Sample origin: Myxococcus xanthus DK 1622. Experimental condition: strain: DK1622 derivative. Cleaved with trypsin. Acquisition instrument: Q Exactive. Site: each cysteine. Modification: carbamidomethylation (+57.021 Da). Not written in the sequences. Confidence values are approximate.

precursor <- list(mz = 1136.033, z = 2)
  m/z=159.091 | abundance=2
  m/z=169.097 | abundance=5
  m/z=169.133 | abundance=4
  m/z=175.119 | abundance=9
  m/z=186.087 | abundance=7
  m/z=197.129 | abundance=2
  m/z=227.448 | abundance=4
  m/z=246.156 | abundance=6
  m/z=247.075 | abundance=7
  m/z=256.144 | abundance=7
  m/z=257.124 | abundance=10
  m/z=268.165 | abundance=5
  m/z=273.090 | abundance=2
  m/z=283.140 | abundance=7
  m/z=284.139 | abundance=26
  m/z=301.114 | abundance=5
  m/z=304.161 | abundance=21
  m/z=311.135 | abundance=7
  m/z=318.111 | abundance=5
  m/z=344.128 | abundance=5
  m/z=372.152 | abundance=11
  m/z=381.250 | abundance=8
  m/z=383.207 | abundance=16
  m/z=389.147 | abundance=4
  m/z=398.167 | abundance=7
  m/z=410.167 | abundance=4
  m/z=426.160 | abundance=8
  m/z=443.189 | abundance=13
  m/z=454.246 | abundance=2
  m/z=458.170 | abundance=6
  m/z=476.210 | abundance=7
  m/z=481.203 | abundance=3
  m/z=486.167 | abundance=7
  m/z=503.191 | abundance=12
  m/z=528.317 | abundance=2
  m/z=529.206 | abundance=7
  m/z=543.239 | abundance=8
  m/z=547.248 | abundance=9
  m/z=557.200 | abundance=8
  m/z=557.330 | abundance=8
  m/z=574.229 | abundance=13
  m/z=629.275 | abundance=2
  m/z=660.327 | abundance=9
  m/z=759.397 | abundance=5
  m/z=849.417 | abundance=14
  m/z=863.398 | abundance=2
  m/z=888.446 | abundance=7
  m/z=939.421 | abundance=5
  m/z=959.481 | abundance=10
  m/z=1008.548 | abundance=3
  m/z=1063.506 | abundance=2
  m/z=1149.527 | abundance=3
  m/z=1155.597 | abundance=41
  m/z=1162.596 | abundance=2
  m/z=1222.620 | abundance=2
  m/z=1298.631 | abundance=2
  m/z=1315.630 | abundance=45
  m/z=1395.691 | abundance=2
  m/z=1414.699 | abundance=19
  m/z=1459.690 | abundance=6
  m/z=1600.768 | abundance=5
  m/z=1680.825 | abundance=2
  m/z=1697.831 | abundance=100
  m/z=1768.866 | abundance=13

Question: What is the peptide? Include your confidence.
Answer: MDANAAPWVCPVAEVLAGDER, probability 98%

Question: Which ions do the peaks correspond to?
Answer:
- W immonium, 159.091
- internal AP, 169.097
- internal PV-CO, 169.133
- y1, 175.119
- internal AN, 186.087
- internal PV, 197.129
- b2, 247.075
- internal PW-CO, 256.144
- internal ANA, 257.124
- internal PVA, 268.165
- internal PW, 284.139
- internal DAN, 301.114
- y2, 304.161
- b3, 318.111
- internal DANA, 372.152
- internal PWV, 383.207
- internal APWV, 454.246
- y4, 476.210
- b5-NH3, 486.167
- b5, 503.191
- internal PWVC, 543.239
- y5, 547.248
- b6-NH3, 557.200
- b6, 574.229
- y6, 660.327
- y7, 759.397
- y15++, 849.417
- y8, 888.446
- y9, 959.481
- y11, 1155.597
- y12, 1315.630
- y13, 1414.699
- y14, 1600.768
- y15, 1697.831
- y16, 1768.866

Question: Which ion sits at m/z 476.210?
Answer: The peak at m/z 476.210 is assigned to y4, which represents the last 4 residues (GDER), charge 1+.

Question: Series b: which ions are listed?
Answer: b2, b3, b5 and b6.

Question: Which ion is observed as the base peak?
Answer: m/z 1697.831, ion y15, the last 15 residues (PWVCPVAEVLAGDER), charge 1+.

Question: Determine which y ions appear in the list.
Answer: y1, y2, y4, y5, y6, y7, y8, y9, y11, y12, y13, y14, y15 and y16.